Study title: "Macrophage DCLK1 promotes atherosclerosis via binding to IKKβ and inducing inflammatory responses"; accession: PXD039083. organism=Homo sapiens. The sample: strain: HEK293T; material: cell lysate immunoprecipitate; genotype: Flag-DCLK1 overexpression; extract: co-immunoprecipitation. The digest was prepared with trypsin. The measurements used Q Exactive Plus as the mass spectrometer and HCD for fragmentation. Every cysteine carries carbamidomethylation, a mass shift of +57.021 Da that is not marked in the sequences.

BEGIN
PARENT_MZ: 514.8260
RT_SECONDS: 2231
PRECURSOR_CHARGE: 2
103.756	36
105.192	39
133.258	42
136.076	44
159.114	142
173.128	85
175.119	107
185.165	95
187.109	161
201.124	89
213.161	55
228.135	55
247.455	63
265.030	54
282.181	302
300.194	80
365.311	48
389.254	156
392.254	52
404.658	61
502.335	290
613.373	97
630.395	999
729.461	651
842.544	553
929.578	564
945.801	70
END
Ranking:
* VSLVQLTLR, probability 99%
Modified residues: none
Molecular formula: C46H85N13O13
Calculated monoisotopic mass: 1027.6390 Da
Error: -1.5 ppm
Matched intensity: 90%
Cleavages seen: 7 of 8
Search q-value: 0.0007
Protein: Proliferating cell nuclear antigen (PCNA, P12004)
Protein positions: 45-53
Protein's organism: Homo sapiens
Neutral mass: 1027.637 Da
Fragment matches: 159.114 -> a2; 173.128 -> int. SL-CO; 175.119 -> y1; 185.165 -> int. LV-CO; 187.109 -> b2; 201.124 -> int. SL; 213.161 -> int. LV; 228.135 -> int. VQ; 282.181 -> b3-H2O; 300.194 -> b3; 389.254 -> y3; 502.335 -> y4; 613.373 -> y5-NH3; 630.395 -> y5; 729.461 -> y6; 842.544 -> y7; 929.578 -> y8